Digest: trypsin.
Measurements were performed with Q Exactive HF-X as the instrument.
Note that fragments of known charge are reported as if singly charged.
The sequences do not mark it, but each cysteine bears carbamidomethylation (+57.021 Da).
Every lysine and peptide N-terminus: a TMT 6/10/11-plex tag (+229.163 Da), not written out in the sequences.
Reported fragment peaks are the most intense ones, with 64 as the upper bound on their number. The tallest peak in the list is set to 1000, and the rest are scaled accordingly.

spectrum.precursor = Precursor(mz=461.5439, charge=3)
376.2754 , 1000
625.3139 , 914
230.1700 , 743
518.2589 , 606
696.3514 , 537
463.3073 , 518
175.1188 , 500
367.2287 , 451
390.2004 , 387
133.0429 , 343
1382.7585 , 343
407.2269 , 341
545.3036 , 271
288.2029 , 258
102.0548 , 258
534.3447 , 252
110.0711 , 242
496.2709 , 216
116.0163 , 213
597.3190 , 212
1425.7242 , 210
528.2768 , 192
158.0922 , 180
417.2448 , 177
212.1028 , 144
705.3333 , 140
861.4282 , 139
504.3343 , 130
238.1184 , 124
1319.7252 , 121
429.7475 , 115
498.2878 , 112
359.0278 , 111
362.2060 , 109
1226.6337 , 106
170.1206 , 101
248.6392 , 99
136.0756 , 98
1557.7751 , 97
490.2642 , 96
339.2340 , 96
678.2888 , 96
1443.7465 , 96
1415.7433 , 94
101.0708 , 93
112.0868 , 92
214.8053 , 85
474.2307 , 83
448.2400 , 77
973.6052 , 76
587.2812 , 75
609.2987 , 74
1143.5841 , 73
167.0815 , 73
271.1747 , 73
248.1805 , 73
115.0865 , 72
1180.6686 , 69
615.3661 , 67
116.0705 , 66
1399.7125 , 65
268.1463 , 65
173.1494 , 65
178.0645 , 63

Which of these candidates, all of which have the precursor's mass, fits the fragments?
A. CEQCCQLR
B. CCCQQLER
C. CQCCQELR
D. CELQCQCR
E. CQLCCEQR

C
b and y ions matched to peaks: 3 for A, 4 for B, 8 for C, 2 for D and 3 for E.

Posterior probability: 99%
Interpreted peaks: 101.0708 immonium Q, 102.0548 immonium E, 112.0868 immonium R-17, 133.0429 immonium C(cam), 158.0922 y1-17, 175.1188 y1, 230.1700 tag ion, 271.1747 y2-17, 288.2029 y2, 362.2060 a1, 390.2004 b1, 417.2448 y3, 490.2642 a2, 518.2589 b2, 528.2768 y4-17, 545.3036 y4, 678.2888 b3, 705.3333 y5